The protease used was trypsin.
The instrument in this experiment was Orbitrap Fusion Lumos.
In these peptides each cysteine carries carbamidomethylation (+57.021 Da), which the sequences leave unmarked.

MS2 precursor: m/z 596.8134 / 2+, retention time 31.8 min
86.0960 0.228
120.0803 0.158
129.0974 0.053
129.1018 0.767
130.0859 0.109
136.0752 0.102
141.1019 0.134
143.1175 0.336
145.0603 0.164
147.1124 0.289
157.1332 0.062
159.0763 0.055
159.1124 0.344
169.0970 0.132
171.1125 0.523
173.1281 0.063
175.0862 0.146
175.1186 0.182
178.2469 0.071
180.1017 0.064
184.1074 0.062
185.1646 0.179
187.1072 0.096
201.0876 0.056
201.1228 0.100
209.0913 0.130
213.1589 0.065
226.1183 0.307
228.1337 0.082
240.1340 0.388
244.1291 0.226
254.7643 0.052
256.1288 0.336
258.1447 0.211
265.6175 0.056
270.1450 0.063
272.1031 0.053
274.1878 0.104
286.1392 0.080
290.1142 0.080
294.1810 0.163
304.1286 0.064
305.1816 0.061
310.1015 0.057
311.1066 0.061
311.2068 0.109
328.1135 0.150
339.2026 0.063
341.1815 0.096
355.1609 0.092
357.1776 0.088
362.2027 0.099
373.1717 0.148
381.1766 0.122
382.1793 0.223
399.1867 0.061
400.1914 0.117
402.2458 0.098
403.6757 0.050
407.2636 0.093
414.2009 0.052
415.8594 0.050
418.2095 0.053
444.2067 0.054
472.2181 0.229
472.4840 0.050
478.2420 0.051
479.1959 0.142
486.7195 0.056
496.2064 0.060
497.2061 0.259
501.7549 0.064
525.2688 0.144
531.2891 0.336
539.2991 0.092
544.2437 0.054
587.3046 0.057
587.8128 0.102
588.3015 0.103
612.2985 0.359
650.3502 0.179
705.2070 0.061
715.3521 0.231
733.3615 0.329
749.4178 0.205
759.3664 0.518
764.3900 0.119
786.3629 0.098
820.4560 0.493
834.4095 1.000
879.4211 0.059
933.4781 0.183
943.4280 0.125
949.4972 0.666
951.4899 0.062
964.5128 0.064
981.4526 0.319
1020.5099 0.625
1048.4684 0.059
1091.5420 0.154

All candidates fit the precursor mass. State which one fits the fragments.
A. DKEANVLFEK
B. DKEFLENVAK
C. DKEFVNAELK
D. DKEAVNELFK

Candidate D: DKEAVNELFK. Matched b and y ions: 8 for A, 6 for B, 7 for C and 12 for D.

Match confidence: 0.99
Assigned peaks: {"86.0960": "Imm-L/I", "120.0803": "Imm-F", "129.1018": "y1-H2O", "130.0859": "y1-NH3", "147.1124": "y1", "226.1183": "b2-H2O", "244.1291": "b2", "294.1810": "y2", "355.1609": "b3-H2O", "357.1776": "internal NEL", "373.1717": "b3", "407.2636": "y3", "414.2009": "internal EAVN", "444.2067": "b4", "525.2688": "b5-H2O", "539.2991": "y9²⁺", "587.8128": "prec-H2O²⁺", "588.3015": "prec-NH3²⁺", "650.3502": "y5", "749.4178": "y6", "786.3629": "b7", "820.4560": "y7", "949.4972": "y8"}